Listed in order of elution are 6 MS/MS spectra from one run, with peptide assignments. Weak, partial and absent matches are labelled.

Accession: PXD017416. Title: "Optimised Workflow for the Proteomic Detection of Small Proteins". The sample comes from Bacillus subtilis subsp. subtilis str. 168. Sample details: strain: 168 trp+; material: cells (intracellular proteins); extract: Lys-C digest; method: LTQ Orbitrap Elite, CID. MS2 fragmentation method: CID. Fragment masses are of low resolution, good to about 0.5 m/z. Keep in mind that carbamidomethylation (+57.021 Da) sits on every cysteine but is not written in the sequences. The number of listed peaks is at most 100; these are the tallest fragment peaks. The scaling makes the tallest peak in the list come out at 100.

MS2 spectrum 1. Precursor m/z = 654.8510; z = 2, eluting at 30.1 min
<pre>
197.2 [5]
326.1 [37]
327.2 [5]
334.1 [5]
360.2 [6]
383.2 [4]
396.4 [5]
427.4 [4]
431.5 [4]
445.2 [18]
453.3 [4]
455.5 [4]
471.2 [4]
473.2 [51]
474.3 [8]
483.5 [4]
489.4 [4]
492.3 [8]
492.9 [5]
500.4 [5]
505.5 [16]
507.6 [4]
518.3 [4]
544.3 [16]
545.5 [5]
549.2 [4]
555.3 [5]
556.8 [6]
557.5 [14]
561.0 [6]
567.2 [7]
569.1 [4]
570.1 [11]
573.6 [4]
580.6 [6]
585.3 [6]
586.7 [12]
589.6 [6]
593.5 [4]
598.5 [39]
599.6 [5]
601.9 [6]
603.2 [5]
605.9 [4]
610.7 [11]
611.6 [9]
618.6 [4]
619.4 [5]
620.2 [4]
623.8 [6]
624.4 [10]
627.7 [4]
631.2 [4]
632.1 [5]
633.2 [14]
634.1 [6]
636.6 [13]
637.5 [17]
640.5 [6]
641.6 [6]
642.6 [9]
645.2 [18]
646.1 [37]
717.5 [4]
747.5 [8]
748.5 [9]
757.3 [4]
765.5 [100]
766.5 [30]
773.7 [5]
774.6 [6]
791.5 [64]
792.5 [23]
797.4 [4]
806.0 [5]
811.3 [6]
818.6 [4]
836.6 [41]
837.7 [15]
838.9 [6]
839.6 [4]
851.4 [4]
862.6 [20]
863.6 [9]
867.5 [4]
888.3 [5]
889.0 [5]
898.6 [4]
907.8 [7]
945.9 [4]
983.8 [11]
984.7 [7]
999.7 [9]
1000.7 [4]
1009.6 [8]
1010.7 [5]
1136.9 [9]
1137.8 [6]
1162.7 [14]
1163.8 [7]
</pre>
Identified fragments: y(6) at 765.5 | y(7) +A at 836.6 | y(8) +F at 983.8 | b(2) +[+26.0157]-LG at 197.2 | b(3) +E at 326.1 | b(4) +F at 473.2 | b(5) +A at 544.3 | b(8) +PTR at 898.6 | b(9) +T at 999.7 | b(10) +Y at 1162.7 | y(6)-H2O at 747.5 | y(6)-NH3 at 748.5 | precursor-H2O(2+) at 646.1 | b(4) iso1 at 474.3 | y(6) iso1 at 766.5 | y(7) iso1 at 837.7 | y(8) iso1 at 984.7 | b(9) iso1 at 1000.7 | b(10) iso1 at 1163.8
Possible peptides:
#1 [+26.0157]-LGEFAPTRTYK, 85%
Mods: an acetaldehyde adduct on the N-terminus
Calculated mass: 1307.6874 Da
Bonds covered: 7 of 10
Protein's organism: Bacillus subtilis
Measured neutral mass: 1307.687 Da

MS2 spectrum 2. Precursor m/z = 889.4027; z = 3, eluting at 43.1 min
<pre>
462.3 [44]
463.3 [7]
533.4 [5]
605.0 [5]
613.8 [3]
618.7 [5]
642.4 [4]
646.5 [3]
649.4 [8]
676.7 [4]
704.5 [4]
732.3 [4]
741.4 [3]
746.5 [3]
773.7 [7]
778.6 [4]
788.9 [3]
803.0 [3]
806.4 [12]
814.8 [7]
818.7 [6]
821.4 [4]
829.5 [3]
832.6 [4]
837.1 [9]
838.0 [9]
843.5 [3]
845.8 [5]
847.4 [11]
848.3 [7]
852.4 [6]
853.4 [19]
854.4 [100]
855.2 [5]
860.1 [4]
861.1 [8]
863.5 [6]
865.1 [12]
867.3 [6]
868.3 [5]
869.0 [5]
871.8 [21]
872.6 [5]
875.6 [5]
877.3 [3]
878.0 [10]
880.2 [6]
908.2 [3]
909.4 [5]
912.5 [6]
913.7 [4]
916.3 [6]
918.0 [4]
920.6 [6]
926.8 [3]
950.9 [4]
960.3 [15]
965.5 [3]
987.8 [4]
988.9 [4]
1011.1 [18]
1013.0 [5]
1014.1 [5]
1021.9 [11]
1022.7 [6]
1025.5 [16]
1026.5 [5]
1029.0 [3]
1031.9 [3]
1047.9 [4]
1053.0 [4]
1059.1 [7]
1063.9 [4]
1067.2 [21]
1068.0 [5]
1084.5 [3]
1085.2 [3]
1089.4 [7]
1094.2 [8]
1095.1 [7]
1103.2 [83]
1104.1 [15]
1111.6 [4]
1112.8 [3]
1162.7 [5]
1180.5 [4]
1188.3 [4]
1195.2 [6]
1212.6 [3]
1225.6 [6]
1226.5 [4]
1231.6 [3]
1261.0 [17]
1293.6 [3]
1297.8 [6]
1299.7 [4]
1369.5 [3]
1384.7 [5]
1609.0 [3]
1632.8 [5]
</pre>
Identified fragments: y(4) at 462.3 | y(5) +A at 533.4 | y(6) +L at 646.5 | y(7) +C at 806.4 | y(8) +N at 920.6 | y(16)(2+) at 878.0 | b(8) at 912.5 | b(9) +I at 1025.5 | b(13) at 1384.7 | b(18)(2+) at 1011.1 | b(19)(2+) +L at 1067.2 | b(20)(2+) +A at 1103.2 | b(23)(2+) +PFA at 1261.0 | b(16)-H2O(2+) at 865.1 | y(4) iso1 at 463.3 | b(9) iso1 at 1026.5
Possible peptides:
#1 [+26.0157]-YDAANHDVISNASCTTNCLAPFAK, 80%
Measured neutral mass: 2665.186 Da

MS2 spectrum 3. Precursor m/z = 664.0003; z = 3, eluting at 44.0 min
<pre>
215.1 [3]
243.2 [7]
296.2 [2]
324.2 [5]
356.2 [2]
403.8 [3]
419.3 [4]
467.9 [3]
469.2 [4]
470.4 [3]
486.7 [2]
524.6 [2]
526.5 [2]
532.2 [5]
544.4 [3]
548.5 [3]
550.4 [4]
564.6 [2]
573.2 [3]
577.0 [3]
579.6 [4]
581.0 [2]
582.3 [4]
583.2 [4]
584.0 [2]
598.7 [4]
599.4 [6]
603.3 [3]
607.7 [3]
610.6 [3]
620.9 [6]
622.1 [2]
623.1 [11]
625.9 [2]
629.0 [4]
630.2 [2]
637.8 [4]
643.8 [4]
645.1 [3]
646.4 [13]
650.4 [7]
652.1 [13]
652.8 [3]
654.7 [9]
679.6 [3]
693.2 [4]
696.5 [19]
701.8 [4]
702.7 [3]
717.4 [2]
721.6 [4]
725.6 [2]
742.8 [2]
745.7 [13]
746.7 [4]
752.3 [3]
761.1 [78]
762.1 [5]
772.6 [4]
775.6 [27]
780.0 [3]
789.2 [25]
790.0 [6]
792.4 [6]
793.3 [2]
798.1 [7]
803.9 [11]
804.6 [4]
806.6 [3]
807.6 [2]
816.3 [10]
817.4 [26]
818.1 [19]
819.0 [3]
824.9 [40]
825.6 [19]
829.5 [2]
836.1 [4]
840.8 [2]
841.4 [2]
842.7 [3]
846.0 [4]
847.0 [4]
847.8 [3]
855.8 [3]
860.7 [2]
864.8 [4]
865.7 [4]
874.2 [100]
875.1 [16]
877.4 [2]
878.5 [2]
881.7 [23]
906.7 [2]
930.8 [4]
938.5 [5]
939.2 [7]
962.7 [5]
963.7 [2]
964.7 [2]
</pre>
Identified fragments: y(11)(2+) at 623.1 | y(12)(2+) +F at 696.5 | y(13)(2+) +E at 761.1 | y(14)(2+) +Q at 824.9 | y(15)(2+) +L at 881.7
Possible peptides:
#1 [+26.0157]-DSLQEFSNANRLDLVDK, 80%
Measured neutral mass: 1988.979 Da

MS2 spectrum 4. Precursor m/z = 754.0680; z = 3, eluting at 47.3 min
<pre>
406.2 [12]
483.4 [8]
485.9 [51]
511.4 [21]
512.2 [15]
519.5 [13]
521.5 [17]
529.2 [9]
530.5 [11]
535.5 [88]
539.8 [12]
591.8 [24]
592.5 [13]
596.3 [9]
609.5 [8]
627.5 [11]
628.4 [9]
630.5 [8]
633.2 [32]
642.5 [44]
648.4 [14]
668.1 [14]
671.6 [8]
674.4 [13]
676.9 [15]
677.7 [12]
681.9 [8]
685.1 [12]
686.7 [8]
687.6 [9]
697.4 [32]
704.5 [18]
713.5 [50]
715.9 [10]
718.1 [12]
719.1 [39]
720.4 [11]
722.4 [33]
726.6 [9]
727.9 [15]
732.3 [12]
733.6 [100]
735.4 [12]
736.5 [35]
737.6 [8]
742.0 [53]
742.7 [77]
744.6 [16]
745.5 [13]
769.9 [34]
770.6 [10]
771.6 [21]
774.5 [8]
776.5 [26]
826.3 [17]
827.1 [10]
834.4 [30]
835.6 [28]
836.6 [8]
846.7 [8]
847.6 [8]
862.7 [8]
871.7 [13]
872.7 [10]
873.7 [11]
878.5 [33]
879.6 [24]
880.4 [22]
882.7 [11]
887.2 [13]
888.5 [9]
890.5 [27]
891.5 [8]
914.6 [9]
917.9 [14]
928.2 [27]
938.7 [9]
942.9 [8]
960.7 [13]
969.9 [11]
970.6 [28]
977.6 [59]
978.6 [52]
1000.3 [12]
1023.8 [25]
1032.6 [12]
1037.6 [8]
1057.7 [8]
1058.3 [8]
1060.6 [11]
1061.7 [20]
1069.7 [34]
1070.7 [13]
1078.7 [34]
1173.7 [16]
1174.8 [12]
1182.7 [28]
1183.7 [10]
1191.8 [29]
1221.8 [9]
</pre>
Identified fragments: y(4) at 406.2 | y(5) +I at 519.5 | y(6) +E at 648.4 | y(8) +GA at 776.5 | y(9) +N at 890.5 | y(10) +S at 977.6 | y(11) +T at 1078.7 | y(11)(2+) at 539.8 | y(12) +L at 1191.8 | y(12)(2+) at 596.3 | y(19)(2+) at 1032.6 | b(6) at 742.7 | b(8) +NN at 970.6 | b(8)(2+) at 485.9 | b(9) +V at 1069.7 | b(9)(2+) at 535.5 | b(10) +L at 1182.7 | b(11)(2+) +T at 642.5 | b(14)(2+) +SNG at 771.6 | b(16)(2+) +AE at 871.7 | b(17)(2+) +I at 928.2 | b(20)(2+) +TGT at 1057.7 | y(9) iso1 at 891.5 | b(9) iso1 at 1070.7 | b(10) iso1 at 1183.7
Possible peptides:
#1 [+26.0157]-AVIERFNNVLTSNGAEITGTK, 65%
Measured neutral mass: 2259.182 Da

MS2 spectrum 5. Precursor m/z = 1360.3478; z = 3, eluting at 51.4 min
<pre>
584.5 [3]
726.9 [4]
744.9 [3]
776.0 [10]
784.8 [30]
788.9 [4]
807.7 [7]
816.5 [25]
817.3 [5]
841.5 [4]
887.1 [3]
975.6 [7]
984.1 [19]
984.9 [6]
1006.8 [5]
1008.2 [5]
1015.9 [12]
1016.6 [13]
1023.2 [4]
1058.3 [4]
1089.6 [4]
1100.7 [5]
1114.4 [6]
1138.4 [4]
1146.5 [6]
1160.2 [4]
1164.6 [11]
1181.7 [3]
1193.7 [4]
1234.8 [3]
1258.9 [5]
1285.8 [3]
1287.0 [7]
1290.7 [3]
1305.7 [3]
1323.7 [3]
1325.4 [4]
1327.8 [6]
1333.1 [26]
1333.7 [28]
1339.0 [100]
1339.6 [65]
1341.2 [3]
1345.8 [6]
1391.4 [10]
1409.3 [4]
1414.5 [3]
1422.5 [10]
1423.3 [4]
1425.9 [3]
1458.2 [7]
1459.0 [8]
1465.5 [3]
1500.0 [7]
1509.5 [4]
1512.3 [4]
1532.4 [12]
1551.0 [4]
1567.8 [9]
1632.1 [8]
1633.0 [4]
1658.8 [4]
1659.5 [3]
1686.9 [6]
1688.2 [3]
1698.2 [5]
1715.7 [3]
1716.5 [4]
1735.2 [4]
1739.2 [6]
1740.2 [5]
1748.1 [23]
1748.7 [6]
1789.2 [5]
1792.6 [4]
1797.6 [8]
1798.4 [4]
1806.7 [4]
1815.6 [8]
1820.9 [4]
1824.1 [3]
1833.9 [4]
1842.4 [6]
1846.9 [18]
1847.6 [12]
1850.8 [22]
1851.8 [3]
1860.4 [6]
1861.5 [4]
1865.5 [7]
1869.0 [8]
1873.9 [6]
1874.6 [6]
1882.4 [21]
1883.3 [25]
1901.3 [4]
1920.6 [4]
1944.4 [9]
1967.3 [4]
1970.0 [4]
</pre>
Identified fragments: y(10) at 1016.6 | y(17) at 1686.9 | b(6) at 776.0 | b(14)(2+) at 816.5 | b(19)(2+) at 1089.6 | b(26)(2+) at 1422.5 | b(27)(2+) +A at 1458.2 | b(32)(2+) at 1748.1 | b(34)(2+) +VV at 1846.9 | b(35)(2+) +A at 1882.4
Possible peptides:
#1 NTM[+15.9949]TRRAVEQAELN[+0.9840]GLNDFLTGPNAIAFSTEDVVAPAK as its M+1 isotope, 80%
Measured neutral mass: 4078.022 Da (M+1 peak)

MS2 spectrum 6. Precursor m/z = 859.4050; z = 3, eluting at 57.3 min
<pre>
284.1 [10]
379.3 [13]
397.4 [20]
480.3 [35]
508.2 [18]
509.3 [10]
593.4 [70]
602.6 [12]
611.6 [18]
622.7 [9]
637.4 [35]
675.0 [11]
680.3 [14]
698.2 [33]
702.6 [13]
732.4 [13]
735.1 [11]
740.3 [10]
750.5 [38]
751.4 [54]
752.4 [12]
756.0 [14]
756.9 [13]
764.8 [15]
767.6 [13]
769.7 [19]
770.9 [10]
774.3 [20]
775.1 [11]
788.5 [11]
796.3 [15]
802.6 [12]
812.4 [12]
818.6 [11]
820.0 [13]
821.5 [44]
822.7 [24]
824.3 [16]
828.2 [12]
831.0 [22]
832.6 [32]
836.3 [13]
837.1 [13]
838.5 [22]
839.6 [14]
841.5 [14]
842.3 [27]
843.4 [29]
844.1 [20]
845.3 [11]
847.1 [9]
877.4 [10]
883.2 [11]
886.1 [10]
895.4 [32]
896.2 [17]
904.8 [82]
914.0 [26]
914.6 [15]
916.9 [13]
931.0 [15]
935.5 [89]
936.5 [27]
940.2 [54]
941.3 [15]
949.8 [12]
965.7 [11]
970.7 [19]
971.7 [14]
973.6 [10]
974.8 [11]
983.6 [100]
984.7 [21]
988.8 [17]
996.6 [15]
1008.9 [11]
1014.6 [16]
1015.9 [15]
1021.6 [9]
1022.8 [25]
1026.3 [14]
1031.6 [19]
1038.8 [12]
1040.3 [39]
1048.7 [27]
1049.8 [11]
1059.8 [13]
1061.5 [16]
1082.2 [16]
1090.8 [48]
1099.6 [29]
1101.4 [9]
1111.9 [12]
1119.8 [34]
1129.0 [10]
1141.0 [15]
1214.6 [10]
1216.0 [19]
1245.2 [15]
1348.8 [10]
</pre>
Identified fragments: y(3) +TMK at 379.3 | y(4) +E at 508.2 | y(5) +E at 637.4 | y(6) +L at 750.5 | y(7) +A at 821.5 | y(8) +N at 935.5 | y(9) +L at 1048.7 | y(10) +A at 1119.8 | y(12) +ND at 1348.8 | y(12)(2+) at 675.0 | y(15)(2+) +ADE at 832.6 | y(17)(2+) +SG at 904.8 | y(18)(2+) +A at 940.2 | y(19)(2+) +S at 983.6 | y(20)(2+) +I at 1040.3 | y(21)(2+) +T at 1090.8 | b(3) +[+26.0157]-GAE at 284.1 | b(4) +I at 397.4 | b(19)(2+) at 914.0 | b(20)(2+) +L at 970.7 | b(5)-H2O at 480.3 | b(6)-H2O at 593.4 | b(8)-H2O at 751.4 | b(12) or b(22)(2+) at 1099.6 | b(8)-H2O iso1 at 752.4 | y(8) iso1 at 936.5 | y(9) iso1 at 1049.8
Possible peptides:
#1 [+26.0157]-GAEITISASGADENDALNALEETMK, 80%
Measured neutral mass: 2575.193 Da